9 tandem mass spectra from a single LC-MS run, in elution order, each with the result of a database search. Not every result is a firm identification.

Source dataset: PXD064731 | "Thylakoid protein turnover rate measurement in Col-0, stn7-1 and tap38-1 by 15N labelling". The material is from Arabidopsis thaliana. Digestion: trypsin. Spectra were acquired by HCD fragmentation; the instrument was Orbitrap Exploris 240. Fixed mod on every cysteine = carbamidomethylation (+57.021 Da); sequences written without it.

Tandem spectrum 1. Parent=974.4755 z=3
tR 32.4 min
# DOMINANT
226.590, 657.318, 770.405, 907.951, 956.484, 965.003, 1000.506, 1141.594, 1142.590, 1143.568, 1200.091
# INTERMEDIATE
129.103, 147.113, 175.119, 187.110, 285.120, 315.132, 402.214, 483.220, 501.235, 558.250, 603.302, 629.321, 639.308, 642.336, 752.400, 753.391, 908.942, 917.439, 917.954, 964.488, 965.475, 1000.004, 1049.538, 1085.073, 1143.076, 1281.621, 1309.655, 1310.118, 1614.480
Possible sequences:
1) GGSTGYDN[+0.9840]AVALPAGGRGDEEELSKENVK	0.90
What each peak is: [(129.103, "y1-H2O"), (147.113, "y1"), (285.120, "b4-H2O"), (907.951, "y17++"), (964.488, "y18++"), (1000.004, "y19++"), (1000.506, "y19++ 13C"), (1049.538, "y20++"), (1085.073, "y21++"), (1142.590, "y22++"), (1200.091, "y23++"), (1281.621, "y24++"), (1310.118, "y25++")]

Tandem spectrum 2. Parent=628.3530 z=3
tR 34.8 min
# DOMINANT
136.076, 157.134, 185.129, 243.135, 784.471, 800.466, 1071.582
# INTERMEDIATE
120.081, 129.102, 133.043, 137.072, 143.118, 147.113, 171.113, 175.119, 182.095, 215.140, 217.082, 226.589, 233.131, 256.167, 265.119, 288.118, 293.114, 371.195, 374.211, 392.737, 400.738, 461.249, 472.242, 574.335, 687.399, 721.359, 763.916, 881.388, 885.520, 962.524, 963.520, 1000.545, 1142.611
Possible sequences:
1) IEIPKDKEELEALQAR selected as M+1	0.65
What each peak is: [(175.119, "y1"), (215.140, "a2"), (243.135, "b2"), (374.211, "y3"), (400.738, "y7++"), (763.916, "y13++"), (800.466, "y7")]

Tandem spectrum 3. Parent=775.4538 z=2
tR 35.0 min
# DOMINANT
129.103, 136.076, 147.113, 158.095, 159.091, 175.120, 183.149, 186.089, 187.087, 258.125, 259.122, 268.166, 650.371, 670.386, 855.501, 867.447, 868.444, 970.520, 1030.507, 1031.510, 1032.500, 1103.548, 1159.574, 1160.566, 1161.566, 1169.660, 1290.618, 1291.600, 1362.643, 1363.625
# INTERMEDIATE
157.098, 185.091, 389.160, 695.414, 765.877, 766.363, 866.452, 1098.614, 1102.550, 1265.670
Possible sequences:
1) PLGLAKDPEQGALLK	0.99
What each peak is: [(129.103, "y1-H2O"), (147.113, "y1"), (183.149, "a2"), (268.166, "b3"), (670.386, "y13++"), (695.414, "b7"), (855.501, "y8"), (970.520, "y9"), (1098.614, "y10"), (1169.660, "y11")]

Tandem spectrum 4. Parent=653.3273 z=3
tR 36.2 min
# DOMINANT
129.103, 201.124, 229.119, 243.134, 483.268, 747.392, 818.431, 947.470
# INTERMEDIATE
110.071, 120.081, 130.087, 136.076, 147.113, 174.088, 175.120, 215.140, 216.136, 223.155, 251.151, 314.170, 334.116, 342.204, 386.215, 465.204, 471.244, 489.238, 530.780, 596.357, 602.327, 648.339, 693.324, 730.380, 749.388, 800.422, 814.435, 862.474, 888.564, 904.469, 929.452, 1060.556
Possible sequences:
1) NSEELREGAIQ[+0.9840]QLENAR	0.45
2) N[+0.9840]SEELREGAIQQLENAR	0.10
3) NSEELR[+0.9840]EGAIQQLENAR	0.05
What each peak is (first sequence): [(174.088, "a2"), (175.120, "y1"), (489.238, "y4"), (602.327, "y5"), (730.380, "y6"), (814.435, "y14++")]

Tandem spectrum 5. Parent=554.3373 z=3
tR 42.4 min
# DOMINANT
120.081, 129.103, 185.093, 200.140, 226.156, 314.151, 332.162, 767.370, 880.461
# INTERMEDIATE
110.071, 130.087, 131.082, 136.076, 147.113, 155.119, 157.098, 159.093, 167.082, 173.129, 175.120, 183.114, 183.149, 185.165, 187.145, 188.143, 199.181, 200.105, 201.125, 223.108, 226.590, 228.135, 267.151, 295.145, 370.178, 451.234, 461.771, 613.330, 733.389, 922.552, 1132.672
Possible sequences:
1) LSTPKPLPSDLLHLK selected as M+2	0.80
What each peak is: [(110.071, "immonium H"), (129.103, "y1-H2O"), (130.087, "y1-NH3"), (147.113, "y1"), (173.129, "a2"), (183.114, "b2-H2O"), (201.125, "b2"), (461.771, "y8++"), (922.552, "y8"), (1132.672, "y10")]

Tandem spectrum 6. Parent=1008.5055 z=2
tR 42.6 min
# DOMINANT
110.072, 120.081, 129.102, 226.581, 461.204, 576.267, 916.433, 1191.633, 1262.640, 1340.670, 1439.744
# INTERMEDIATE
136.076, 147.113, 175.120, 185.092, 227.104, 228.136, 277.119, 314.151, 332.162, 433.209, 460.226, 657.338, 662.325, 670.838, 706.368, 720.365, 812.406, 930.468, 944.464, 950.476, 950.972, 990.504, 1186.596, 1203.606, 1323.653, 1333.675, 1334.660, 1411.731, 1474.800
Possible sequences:
1) LNYSLTHTTATHVPSFEP selected as M+1	0.90
What each peak is: [(110.072, "immonium H"), (120.081, "immonium F"), (136.076, "immonium Y"), (185.092, "PS internal"), (227.104, "y2-H2O"), (228.136, "b2"), (277.119, "FE internal"), (314.151, "PSF-H2O internal"), (332.162, "PSF internal"), (460.226, "b4-H2O"), (461.204, "b4-NH3"), (576.267, "y5"), (657.338, "y6-H2O"), (662.325, "y12++"), (670.838, "b12++"), (720.365, "b13++"), (812.406, "y7"), (930.468, "b8"), (950.476, "b17++"), (950.972, "b17++ 13C"), (1186.596, "y11"), (1203.606, "b11"), (1323.653, "y12"), (1340.670, "b12"), (1439.744, "b13")]

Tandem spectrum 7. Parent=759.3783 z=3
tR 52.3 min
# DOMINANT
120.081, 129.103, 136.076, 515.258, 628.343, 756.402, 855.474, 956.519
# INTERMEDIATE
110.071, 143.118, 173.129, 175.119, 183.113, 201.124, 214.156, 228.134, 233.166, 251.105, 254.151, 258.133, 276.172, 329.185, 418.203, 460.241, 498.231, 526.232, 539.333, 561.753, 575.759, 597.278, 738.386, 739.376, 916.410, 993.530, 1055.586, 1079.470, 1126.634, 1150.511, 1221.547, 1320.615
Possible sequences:
1) FKEEDGID[-18.0106]YAAVTVQLPGGER	0.65
2) FKEED[-18.0106]GIDYAAVTVQLPGGER	0.25
What each peak is (first sequence): [(120.081, "immonium F"), (136.076, "immonium Y"), (173.129, "VT-CO internal"), (175.119, "y1"), (183.113, "VT-H2O internal"), (201.124, "VT internal"), (228.134, "VQ internal"), (258.133, "y5++"), (276.172, "b2"), (329.185, "TVQ internal"), (418.203, "y4"), (498.231, "y5-NH3"), (515.258, "y5"), (575.759, "b10++"), (628.343, "y6"), (738.386, "y7-H2O"), (739.376, "y7-NH3"), (756.402, "y7"), (855.474, "y8"), (916.410, "b8"), (956.519, "y9"), (1055.586, "y10"), (1079.470, "b9"), (1126.634, "y11"), (1150.511, "b10"), (1221.547, "b11"), (1320.615, "b12")]

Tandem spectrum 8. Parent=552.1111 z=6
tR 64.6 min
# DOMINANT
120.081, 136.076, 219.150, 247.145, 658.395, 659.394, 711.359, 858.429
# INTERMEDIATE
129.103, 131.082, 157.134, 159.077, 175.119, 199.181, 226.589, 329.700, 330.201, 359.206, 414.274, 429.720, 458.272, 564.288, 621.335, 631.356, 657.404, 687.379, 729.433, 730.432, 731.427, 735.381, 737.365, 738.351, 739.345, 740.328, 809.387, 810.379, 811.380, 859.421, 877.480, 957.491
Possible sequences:
1) SAEYMTHAPLGSLN[+0.9840]SVGGVATEINAVNYVSPR selected as M+2	0.30
2) SAEYMTHAPLGSLNSVGGVATEIN[+0.9840]AVNYVSPR selected as M+2	0.15
3) SAEYMTHAPLGSLNSVGGVATEINAVNYVSPR selected as M+3	0.15
What each peak is (first sequence): [(131.082, "a2"), (136.076, "immonium Y"), (159.077, "b2"), (175.119, "y1"), (359.206, "y3"), (458.272, "y4"), (621.335, "y5"), (735.381, "y6")]

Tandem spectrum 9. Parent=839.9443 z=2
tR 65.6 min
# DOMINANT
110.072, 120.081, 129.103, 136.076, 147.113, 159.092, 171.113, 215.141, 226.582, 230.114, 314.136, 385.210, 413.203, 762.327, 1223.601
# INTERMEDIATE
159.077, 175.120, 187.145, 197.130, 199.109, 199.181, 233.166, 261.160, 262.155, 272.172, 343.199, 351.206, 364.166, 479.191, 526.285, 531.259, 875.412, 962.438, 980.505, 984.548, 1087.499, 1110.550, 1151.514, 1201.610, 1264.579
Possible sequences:
1) TGALLLD[-18.0106]GNTLNYFGK	0.30
2) TGALLLDGNT[-18.0106]LNYFGK	0.10
What each peak is (first sequence): [(120.081, "immonium F"), (129.103, "y1-H2O"), (136.076, "immonium Y"), (147.113, "y1"), (159.077, "b2"), (230.114, "b3"), (343.199, "b4"), (351.206, "y3"), (1223.601, "y11")]